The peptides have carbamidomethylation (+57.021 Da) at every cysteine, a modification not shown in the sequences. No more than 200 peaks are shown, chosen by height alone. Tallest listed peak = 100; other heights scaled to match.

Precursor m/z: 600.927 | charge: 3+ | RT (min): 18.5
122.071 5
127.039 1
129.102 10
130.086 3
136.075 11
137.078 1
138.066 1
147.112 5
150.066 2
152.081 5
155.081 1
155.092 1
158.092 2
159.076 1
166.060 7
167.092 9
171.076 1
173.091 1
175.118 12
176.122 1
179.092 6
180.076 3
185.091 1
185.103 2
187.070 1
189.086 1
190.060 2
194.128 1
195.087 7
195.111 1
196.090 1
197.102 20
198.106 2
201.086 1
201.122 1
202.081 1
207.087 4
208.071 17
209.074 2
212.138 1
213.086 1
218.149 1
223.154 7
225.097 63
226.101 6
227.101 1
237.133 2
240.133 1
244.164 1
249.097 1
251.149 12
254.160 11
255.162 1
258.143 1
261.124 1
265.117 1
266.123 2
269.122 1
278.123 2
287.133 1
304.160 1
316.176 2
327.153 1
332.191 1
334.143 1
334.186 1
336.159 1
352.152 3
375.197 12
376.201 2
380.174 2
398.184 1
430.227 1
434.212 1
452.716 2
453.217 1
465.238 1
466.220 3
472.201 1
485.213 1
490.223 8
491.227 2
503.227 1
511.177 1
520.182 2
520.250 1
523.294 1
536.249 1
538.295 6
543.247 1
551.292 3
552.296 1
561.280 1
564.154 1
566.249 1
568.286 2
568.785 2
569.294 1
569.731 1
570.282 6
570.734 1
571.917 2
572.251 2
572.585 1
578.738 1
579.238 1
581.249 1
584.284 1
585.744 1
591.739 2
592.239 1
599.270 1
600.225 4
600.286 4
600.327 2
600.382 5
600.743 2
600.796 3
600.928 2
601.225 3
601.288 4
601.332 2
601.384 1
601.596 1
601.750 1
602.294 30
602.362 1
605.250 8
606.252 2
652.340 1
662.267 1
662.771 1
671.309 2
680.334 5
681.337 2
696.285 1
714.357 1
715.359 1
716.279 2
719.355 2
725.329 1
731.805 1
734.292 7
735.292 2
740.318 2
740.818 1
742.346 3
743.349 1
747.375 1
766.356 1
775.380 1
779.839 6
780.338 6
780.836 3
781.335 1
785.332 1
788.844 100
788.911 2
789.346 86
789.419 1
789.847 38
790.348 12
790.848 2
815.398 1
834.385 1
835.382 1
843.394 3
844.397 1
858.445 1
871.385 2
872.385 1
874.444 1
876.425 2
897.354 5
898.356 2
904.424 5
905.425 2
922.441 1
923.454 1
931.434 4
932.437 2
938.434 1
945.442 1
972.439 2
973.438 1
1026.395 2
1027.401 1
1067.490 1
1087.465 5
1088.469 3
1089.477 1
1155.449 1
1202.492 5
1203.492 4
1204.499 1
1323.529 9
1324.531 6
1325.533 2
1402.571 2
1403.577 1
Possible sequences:
1. SHPRPAEEYEDDAER | 99%
Chemical formula: C74H109N23O30
Calculated monoisotopic mass: 1799.7711 Da
Matched intensity: 61%
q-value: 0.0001
From protein: Titin (Ttn, A2ASS6)
Residues: 34081-34095
Residues whose order the peaks leave open: P5-A6
Annotation: 788.844: y13++ | 789.346: y13++ M+1 | 225.097: b2 | 789.847: y13++ M+2 | 197.102: a2 | 790.348: y13++ M+3 | 375.197: y3 | 175.118: y1 | 136.075: Y immonium | 254.160: int(PR) | 1323.529: y11 | 490.223: y4 | 605.250: y5 | 734.292: y6 | 780.338: y13-NH3++ | 1324.531: y11 M+1 | 226.101: b2 M+1 | 779.839: y13-H2O++ | 680.334: int(PRPAEE) | 897.354: y7 | 904.424: b8 | 207.087: b2-H2O | 780.836: y13-NH3++ M+1 | 551.292: int(PRPAE) | 452.716: b8++ | 905.425: b8 M+1 | 735.292: y6 M+1 | 1325.533: y11 M+2 | 571.917: y14+++ | 1026.395: y8 | 606.252: y5 M+1 | 898.356: y7 M+1 | 491.227: y4 M+1 | 681.337: int(PRPAEE) M+1 | 600.928: parent+++ | 376.201: y3 M+1 | 876.425: a8 | 740.318: y12++ | 158.092: y1-NH3 | 572.251: y14+++ M+1 | 198.106: a2 M+1 | 716.279: y6-H2O | 662.267: y11++ | 775.380: b7 | 781.335: y13-NH3++ M+2 | 255.162: int(PR) M+1 | 572.585: y14+++ M+2 | 201.086: int(AE) | 1027.401: y8 M+1 | 740.818: y12++ M+1 | 453.217: b8++ M+1 | 137.078: Y immonium M+1 | 159.076: int(DA-CO) | 731.805: y12-NH3++ | 1067.490: b9 | 552.296: int(PRPAE) M+1 | 1155.449: y9 | 176.122: y1 M+1 | 187.070: int(DA) | 662.771: y11++ M+1 | 173.091: int(AE-CO) | 304.160: y2 | 287.133: y2-NH3
Probably mixed in: QREEQAEPDGTEVADK/3 at m/z 601.28, with 147.112: y1 | 543.247: b4 | 671.309: b5 | 719.355: y7 | 742.346: b6 | 834.385: y8 | 871.385: b7 | 931.434: y9

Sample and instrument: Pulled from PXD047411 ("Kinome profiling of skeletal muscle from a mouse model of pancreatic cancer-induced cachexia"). This one is from Mus musculus. Digested with trypsin. MS2 spectra: HCD, acquired on Q Exactive HF.